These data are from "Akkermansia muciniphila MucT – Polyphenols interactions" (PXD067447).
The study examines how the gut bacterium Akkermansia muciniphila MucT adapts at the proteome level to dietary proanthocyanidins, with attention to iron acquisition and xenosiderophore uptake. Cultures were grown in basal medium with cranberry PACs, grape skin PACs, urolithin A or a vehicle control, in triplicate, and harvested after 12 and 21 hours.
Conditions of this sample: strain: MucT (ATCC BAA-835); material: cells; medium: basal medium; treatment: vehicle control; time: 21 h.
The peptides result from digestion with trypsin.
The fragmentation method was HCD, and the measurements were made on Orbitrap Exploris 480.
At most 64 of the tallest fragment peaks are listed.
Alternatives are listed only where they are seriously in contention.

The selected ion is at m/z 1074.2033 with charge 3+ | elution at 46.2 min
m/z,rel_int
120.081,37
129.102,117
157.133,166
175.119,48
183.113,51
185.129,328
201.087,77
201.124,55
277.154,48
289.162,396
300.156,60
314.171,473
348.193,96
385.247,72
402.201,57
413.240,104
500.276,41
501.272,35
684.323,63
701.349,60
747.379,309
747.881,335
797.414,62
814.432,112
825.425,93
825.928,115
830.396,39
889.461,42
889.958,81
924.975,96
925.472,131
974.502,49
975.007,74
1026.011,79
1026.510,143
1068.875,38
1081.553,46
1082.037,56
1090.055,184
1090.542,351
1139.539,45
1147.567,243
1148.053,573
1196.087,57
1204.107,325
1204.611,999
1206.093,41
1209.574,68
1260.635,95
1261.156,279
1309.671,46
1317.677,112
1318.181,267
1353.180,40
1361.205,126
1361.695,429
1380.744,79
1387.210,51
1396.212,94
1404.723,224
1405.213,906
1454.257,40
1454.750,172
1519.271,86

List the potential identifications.
#1 LAEVSSNIIDQCVAQGVPFGREYGGLLDNR (90%)

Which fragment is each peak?
314.171	b3
289.162	y2
747.881	y13^2+ 13C
185.129	b2
1204.107	y22^2+
747.379	y13^2+
1318.181	y24^2+ 13C
1147.567	y21^2+
1090.055	y20^2+
157.133	a2
1026.510	y19^2+ 13C
925.472	y17^2+ 13C
825.928	y15^2+ 13C
1317.677	y24^2+
814.432	b8
413.240	b4
924.975	y17^2+
1260.635	y23^2+
825.425	y15^2+
889.958	y16^2+ 13C
1026.011	y19^2+
975.007	y18^2+ 13C
385.247	a4
684.323	b7-17
797.414	b8-17
701.349	b7
300.156	int. AEV
402.201	int. SSNI
974.502	y18^2+
175.119	y1
889.461	y16^2+
500.276	b5
120.081	immonium F

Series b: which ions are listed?
b2, b3, b4, b5, b7 and b8.